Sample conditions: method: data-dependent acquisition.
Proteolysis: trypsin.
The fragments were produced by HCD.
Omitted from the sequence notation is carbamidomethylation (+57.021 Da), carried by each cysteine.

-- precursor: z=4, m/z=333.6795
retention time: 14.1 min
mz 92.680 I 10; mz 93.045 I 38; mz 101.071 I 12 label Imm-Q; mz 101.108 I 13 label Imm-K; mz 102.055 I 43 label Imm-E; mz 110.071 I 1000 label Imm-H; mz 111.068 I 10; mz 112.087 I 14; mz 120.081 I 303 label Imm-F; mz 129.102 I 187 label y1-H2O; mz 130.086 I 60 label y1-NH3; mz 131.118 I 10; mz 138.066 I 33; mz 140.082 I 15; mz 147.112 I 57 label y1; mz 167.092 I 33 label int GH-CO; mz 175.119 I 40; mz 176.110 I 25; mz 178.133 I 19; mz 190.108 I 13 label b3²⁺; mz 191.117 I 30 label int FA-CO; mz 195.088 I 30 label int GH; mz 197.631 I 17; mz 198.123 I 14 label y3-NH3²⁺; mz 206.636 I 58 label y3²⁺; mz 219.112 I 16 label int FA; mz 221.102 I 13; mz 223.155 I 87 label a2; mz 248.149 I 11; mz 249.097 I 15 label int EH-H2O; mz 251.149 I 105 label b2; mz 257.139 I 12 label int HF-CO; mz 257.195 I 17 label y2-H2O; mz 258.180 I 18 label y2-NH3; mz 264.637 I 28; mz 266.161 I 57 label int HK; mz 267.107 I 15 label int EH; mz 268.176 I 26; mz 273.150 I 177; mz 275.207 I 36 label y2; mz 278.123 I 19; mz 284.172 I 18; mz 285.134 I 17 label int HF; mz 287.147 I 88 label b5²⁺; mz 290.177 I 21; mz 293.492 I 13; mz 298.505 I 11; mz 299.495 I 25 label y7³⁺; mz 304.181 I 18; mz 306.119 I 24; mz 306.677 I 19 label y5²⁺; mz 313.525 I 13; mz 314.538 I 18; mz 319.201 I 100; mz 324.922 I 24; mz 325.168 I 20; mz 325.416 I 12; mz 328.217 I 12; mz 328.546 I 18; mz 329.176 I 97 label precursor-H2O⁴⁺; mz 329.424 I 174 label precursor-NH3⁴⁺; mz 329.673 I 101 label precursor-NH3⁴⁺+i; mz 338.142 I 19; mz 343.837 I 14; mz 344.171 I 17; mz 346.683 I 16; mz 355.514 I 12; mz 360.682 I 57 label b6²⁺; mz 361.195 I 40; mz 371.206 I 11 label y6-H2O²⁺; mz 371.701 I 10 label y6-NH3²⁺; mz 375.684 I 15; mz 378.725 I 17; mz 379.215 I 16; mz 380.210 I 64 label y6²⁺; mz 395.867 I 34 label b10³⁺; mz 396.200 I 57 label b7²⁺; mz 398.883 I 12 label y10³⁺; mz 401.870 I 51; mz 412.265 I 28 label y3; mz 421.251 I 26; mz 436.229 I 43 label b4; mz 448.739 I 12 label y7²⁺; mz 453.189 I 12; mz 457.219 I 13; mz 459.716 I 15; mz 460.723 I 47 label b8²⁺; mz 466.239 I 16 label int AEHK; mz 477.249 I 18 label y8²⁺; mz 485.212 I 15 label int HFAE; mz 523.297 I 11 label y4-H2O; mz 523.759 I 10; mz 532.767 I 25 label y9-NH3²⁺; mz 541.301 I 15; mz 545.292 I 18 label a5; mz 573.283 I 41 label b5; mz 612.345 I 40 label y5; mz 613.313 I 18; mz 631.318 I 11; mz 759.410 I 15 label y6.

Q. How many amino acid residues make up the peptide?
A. It has 11 residues.

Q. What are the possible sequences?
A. HLQGHFAEHKK - 99%

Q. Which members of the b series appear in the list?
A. b2, b3, b4, b5, b6, b7, b8 and b10.